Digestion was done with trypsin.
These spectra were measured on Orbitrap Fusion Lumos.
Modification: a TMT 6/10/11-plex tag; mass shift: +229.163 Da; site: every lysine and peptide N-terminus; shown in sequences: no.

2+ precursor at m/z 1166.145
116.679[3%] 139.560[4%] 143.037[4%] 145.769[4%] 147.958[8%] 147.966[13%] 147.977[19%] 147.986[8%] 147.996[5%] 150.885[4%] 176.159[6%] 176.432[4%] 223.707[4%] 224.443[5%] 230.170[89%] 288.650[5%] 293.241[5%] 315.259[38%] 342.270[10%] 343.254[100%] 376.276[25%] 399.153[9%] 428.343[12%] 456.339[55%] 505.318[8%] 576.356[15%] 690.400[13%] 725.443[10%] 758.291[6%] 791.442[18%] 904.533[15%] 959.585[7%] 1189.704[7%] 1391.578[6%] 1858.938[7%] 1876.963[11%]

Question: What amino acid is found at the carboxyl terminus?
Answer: K, that is, lysine.

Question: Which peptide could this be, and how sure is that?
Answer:
1. IIPGDESSNATLLTNAEK (prob. 99%)

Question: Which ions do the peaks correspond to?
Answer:
mz,ion
230.170,intact tag
315.259,a1
343.254,b1
376.276,y1
399.153,internal-PGDE
428.343,a2
456.339,b2
505.318,y2
576.356,y3
690.400,y4
725.443,b5
791.442,y5
904.533,y6
1189.704,y9
1858.938,y16-NH3

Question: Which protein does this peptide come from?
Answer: Membrane-associated guanylate kinase, WW and PDZ domain-containing protein 1 (MAGI1, A0A8C0SJ36), residues 989 to 1006.